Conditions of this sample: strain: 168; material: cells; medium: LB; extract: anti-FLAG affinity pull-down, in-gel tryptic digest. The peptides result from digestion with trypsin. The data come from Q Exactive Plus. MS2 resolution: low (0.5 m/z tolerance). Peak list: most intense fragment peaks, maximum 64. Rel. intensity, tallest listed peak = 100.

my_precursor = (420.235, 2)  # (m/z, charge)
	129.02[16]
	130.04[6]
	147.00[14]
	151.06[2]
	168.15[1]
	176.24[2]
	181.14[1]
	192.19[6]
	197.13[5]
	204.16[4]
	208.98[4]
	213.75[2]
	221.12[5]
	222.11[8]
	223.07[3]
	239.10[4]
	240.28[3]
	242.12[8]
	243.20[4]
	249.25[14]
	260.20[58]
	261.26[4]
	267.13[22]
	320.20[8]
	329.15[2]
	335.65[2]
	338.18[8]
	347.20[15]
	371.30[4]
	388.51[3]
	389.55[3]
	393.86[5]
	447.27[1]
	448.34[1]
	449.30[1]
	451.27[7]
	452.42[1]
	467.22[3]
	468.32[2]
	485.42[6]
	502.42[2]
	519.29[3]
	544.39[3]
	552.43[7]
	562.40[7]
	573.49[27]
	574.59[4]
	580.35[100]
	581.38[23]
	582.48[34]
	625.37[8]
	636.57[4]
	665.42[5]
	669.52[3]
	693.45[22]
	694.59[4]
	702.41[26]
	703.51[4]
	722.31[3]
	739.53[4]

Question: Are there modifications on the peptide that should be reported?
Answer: No modifications to list.

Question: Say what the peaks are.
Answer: 147.00 is y1 | 239.10 is a2 | 242.12 is y2-H2O | 249.25 is b2-H2O | 260.20 is y2 | 267.13 is b2 | 347.20 is b6²⁺ | 371.30 is y3-H2O | 451.27 is b4 | 452.42 is b4 13C | 573.49 is y5 | 574.59 is y5 13C | 580.35 is b5 | 581.38 is b5 13C | 665.42 is a6 | 693.45 is b6 | 694.59 is b6 13C | 702.41 is y6 | 703.51 is y6 13C

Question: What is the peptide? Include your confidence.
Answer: HELAELK, probable; HEALELK, unlikely